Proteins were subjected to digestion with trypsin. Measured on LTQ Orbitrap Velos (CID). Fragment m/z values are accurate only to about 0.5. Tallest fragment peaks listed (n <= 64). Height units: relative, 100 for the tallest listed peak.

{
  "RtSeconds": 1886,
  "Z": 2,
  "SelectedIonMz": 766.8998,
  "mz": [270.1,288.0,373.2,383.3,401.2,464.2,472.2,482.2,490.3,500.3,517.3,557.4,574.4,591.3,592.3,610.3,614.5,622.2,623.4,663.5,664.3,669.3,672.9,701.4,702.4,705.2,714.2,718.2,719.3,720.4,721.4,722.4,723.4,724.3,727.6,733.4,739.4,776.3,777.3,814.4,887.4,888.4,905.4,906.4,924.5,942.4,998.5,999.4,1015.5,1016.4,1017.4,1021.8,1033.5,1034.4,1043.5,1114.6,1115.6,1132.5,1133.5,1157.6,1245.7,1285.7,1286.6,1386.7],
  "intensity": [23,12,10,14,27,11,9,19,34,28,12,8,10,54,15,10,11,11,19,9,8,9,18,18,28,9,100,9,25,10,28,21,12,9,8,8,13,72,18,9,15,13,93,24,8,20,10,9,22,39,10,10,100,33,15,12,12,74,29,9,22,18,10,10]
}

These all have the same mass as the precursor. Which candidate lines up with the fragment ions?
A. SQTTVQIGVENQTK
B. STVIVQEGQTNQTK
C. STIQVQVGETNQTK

B; STVIVQEGQTNQTK. The matched b and y ions number 11 for A, 21 for B and 11 for C.

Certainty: secure
Annotation:
- b3-H2O, 270.1
- b3, 288.0
- a4, 373.2
- b4-H2O, 383.3
- b4, 401.2
- a5 or y4-H2O, 472.2
- b5-H2O, 482.2
- y4, 490.3
- b5, 500.3
- y9(2+), 517.3
- y5, 591.3
- y5 13C, 592.3
- b6-H2O, 610.3
- y11(2+), 623.4
- y12(2+), 672.9
- y6, 719.3
- y6 13C, 720.4
- b7-H2O, 739.4
- y7, 776.3
- y7 13C, 777.3
- b8, 814.4
- y8-H2O, 887.4
- y8, 905.4
- y8 13C, 906.4
- b9-H2O, 924.5
- b9, 942.4
- y9-H2O or a10, 1015.5
- y9-NH3, 1016.4
- y9-NH3 13C, 1017.4
- y9, 1033.5
- y9 13C, 1034.4
- b10, 1043.5
- y10, 1132.5
- y10 13C, 1133.5
- b11, 1157.6
- y11, 1245.7
- b12, 1285.7
- b12 13C, 1286.6
- b13, 1386.7